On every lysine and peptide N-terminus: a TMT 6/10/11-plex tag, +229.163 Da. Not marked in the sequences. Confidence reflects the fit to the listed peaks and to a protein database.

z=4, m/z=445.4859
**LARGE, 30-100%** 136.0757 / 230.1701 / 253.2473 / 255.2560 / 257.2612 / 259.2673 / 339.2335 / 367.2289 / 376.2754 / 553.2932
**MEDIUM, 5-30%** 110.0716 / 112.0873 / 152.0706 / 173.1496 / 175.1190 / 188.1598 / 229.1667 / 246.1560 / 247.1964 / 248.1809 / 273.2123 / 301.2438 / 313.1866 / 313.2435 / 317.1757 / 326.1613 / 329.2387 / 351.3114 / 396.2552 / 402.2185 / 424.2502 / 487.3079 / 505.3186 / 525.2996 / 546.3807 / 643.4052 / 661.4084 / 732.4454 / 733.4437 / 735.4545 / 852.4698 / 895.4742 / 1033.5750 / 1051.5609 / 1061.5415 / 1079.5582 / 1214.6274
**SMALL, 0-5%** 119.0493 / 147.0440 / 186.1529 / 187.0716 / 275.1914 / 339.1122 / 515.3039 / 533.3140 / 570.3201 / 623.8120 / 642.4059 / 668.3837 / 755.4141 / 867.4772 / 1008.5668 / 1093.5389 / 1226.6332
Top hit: HGEW[+31.9898]RPSYEK
Conf.: 0.90
Mods: dioxidation on W4 | Theoretical neutral mass: 1777.9153 Da | Precursor error: -0.5 ppm | Share of listed intensity explained: 43% | Cleavages seen: 9 of 9
Labelled peaks: immonium H = 110.07, immonium R-NH3 = 112.09, immonium Y = 136.08, intact tag = 230.17, a1 = 339.23, b1 = 367.23, y1 = 376.28, a2 = 396.26, b2 = 424.25, y2-H2O = 487.31, y2 = 505.32, a3 = 525.30, b3 = 553.29, y3 = 668.38, y4 = 755.41, y5 = 852.47, y6 = 1008.57, b7-H2O = 1093.54, y7 = 1226.63

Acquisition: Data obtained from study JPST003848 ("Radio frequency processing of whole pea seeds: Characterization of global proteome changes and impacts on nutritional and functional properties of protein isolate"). Species of origin: Lathyrus oleraceus subsp. oleraceus. Sample details: material: seed protein isolate. Peptides were generated by digestion with trypsin. Instrument used: Q Exactive.